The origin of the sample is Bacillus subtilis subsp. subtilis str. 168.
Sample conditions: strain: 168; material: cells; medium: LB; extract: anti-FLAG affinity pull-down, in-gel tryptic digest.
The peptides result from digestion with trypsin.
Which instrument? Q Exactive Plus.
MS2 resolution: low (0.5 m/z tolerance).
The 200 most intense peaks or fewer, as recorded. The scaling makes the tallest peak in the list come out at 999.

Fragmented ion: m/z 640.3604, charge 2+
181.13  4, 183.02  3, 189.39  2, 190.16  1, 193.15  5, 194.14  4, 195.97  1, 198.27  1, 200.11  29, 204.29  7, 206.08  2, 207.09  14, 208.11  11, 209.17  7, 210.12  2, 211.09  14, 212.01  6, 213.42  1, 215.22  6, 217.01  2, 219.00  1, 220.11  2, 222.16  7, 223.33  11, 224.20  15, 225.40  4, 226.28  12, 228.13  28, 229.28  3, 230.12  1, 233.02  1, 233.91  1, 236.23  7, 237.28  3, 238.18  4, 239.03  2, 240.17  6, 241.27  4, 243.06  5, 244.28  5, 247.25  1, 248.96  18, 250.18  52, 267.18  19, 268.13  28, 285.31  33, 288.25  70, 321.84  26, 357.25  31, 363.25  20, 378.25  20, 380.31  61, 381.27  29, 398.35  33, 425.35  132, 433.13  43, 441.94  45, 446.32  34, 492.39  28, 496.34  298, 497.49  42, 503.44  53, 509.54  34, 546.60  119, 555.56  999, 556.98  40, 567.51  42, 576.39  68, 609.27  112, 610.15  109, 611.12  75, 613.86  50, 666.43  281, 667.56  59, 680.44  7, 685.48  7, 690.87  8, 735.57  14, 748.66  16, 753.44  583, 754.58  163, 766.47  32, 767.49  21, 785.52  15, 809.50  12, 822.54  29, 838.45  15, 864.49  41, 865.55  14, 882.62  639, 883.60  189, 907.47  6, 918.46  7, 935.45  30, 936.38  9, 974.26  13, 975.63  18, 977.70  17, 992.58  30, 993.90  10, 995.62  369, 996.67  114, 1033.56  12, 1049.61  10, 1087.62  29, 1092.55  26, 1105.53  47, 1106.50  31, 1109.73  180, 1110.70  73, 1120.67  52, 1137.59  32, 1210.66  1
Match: [Acetyl]-KNIESGIAHIR
Estimated confidence: 0.90
Calculated mass: 1278.7044 Da
Explained intensity: 78%
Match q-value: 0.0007
Protein match: Small ribosomal subunit protein uS11 (rpsK, P04969)
Position in protein: 16-26
Taxon: Bacillus subtilis
Measured neutral mass: 1278.706 Da
Peak annotations: 268.13 -> b(2)-NH3, 285.31 -> b(2), 288.25 -> y(2), 380.31 -> b(3)-H2O, 398.35 -> b(3), 425.35 -> y(3), 441.94 -> y(8) 2+, 496.34 -> y(4), 497.49 -> y(4) isotope, 546.60 -> y(10)-H2O 2+, 555.56 -> y(10) 2+, 609.27 -> y(5), 666.43 -> y(6), 667.56 -> y(6) isotope, 753.44 -> y(7), 754.58 -> y(7) isotope, 766.47 -> b(7)-H2O, 864.49 -> y(8)-H2O, 865.55 -> y(8)-H2O isotope, 882.62 -> y(8), 883.60 -> y(8) isotope, 992.58 -> b(9), 995.62 -> y(9), 996.67 -> y(9) isotope, 1087.62 -> b(10)-H2O, 1092.55 -> y(10)-NH3, 1105.53 -> b(10), 1106.50 -> b(10) isotope, 1109.73 -> y(10), 1110.70 -> y(10) isotope